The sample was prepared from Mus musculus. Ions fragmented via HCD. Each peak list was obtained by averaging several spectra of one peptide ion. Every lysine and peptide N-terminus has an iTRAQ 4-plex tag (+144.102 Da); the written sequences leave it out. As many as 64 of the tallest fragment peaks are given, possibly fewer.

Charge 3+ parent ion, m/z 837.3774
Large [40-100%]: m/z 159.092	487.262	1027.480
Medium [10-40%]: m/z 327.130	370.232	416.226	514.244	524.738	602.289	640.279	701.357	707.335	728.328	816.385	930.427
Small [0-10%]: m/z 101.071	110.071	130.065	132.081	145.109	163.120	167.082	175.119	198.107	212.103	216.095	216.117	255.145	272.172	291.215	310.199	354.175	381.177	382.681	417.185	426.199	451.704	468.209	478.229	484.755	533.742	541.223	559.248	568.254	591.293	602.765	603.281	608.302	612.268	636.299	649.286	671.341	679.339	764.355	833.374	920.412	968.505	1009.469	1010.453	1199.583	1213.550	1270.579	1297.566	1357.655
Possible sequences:
* RS[Phospho]PAAGSSQSSGWPNDVDAGSPR (confident)
Mods: phosphorylation on S2
Formula: C97[13C]3H157N33[15N]O40P
Monoisotopic mass: 2509.1105 Da
Labelled peaks: immonium Q = 101.071, intact tag = 145.109, immonium W = 159.092, y1 = 175.119, internal PN = 212.103, internal SQ = 216.095, y2-NH3 = 255.145, y2 = 272.172, internal PND = 327.130, b5++ = 354.175, b2-H3PO4 = 370.232, b6++ = 382.681, y4 = 416.226, b7++ = 426.199, b2 = 468.209, b9-H3PO4++ = 484.755, y5 = 487.262, y10++ = 514.244, b9-H2O++ = 524.738, b9++ = 533.742, internal PNDVD = 541.223, b10-H2O++ = 568.254, y6 = 602.289, a4 = 608.302, b11-NH3++ = 612.268, b4 = 636.299, b12-H2O++ = 640.279, b12++ = 649.286, a5 = 679.339, y7 = 701.357, b5 = 707.335, b6 = 764.355, y8 = 816.385, b7-H2O = 833.374, b8-H2O = 920.412, y9 = 930.427, b9-H3PO4 = 968.505, y10-H2O = 1009.469, y10-NH3 = 1010.453, y10 = 1027.480, b12-H3PO4 = 1199.583, y11 = 1213.550, y12 = 1270.579, b12 = 1297.566